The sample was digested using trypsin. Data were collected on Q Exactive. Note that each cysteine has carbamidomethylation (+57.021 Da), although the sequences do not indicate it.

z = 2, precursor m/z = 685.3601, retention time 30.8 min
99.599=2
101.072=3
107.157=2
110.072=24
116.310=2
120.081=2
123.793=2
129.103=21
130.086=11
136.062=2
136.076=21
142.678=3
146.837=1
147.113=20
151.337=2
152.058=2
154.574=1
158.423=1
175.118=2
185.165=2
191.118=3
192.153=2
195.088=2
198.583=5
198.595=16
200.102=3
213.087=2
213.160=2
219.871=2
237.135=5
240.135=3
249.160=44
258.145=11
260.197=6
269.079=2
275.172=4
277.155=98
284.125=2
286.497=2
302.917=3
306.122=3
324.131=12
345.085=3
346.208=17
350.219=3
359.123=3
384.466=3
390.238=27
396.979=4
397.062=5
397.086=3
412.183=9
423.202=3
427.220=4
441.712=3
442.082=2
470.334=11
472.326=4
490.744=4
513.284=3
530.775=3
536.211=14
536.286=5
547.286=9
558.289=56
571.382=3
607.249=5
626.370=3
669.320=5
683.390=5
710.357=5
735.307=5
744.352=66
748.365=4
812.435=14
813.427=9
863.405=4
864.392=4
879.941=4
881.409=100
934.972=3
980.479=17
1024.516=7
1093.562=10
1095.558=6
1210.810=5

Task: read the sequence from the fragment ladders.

A precursor at m/z 685.3601 with charge 2+ means a neutral mass of 1368.706 Da.

y ladder as read from the C-terminus, with water plus a proton (19.018) as the base:
y1 147.113: +128.095 = K
y2 275.172: +128.059 = Q
y3 346.208: +71.036 = A
y5 558.289: +212.081 = a gap consistent with D + P
y ion 744.352: +186.063 = a gap consistent with W, or A + D, or E + G
y ion 881.409: +137.057 = H
y ion 980.479: +99.070 = V
y ion 1093.562: +113.083 = L/I
The last y ion falls 276.15 short of MH+, which corresponds to a gap consistent with L/I + Y

Here is the b series, read from the N-terminus and starting from a proton (1.007):
b2 277.155: +276.148 = a gap consistent with L/I + Y
b3 390.238: +113.083 = L/I
b5 626.370: +236.132 = a gap consistent with H + V
b6 683.390: +57.020 = G
b7 812.435: +129.045 = E
b9 1024.516: +212.081 = a gap consistent with D + P
b10 1095.558: +71.042 = A
From the final b ion to the full peptide (MH+, water subtracted): 256.14 = a gap consistent with K + Q

That gives (276.148 Da)LVHGE(212.081 Da)AQK; these steps do not settle the rest. Read L as L or I.

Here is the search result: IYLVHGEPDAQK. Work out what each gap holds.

276.148: IY, 276.147 by calculation
212.081: PD, 212.080 by calculation
Peptide mass: 1368.704 Da (calculated).

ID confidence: very high
Assigned peaks: 881.41 (y8), 277.16 (b2), 744.35 (y7), 558.29 (y5), 249.16 (a2), 390.24 (b3), 110.07 (H immonium), 129.10 (y1-H2O), 136.08 (Y immonium), 147.11 (y1), 346.21 (y3), 980.48 (y9), 812.44 (b7), 324.13 (internal-HGE), 130.09 (y1-NH3), 258.15 (y2-NH3), 1093.56 (y10), 547.29 (y10++), 412.18 (internal-PDAQ), 1024.52 (b9), 1095.56 (b10), 683.39 (b6), 669.32 (y6-H2O), 237.14 (internal-VH), 275.17 (y2), 863.41 (y8-H2O), 490.74 (y9++), 864.39 (y8-NH3), 306.12 (internal-HGE-H2O), 200.10 (internal-AQ), 626.37 (b5), 350.22 (internal-LVH), 101.07 (Q immonium), 513.28 (internal-YLVH), 423.20 (internal-VHGE), 195.09 (internal-HG), 284.13 (internal-GEP), 185.17 (internal-LV-CO), 213.09 (internal-PD), 213.16 (internal-LV)